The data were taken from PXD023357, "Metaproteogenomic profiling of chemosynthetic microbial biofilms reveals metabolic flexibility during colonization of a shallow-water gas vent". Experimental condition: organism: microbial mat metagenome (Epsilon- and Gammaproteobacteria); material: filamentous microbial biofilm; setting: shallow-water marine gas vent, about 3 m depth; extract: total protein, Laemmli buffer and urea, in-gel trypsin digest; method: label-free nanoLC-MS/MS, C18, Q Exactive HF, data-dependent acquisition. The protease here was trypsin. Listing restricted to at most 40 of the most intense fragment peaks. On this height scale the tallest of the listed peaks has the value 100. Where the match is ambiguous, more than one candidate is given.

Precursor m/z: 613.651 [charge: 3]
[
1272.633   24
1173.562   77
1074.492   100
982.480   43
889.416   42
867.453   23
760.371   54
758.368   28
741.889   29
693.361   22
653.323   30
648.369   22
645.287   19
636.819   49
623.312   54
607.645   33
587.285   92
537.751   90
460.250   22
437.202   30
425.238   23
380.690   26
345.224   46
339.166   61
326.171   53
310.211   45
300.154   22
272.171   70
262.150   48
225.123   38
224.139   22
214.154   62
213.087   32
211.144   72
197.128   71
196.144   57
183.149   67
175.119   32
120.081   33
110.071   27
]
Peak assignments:
- 175.119: y1 +R
- 345.224: y3 +VA
- 460.250: y4 +D
- 623.312: y5 +Y
- 760.371: y6 +H
- 380.690: y6^2
- 1173.562: y10
- 587.285: y10^2
- 1272.633: y11 +V
- 636.819: y11^2
- 693.361: y12^2 +L
- 741.889: y13^2 +P
- 224.139: b2-H2O
- 225.123: b2-NH3
- 339.166: b3-H2O
- 437.202: b4-NH3
- 648.369: b6-H2O
- 214.154: a2
- 607.645: parent-H2O^3
- 183.149: int(PL-CO)
- 211.144: int(PL)
- 213.087: int(DP)
- 310.211: int(PLV)
- 326.171: int(LDP)
- 425.238: int(DPLV)
- 110.071: imm. H
Potential peptides: {"QLDPLVIGQDHYDVAR": "99%"}
Calculated mass: 1837.9323 Da
Intensity explained: 62%
Bond coverage: 9 of 15
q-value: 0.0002
Precursor neutral mass: 1837.931 Da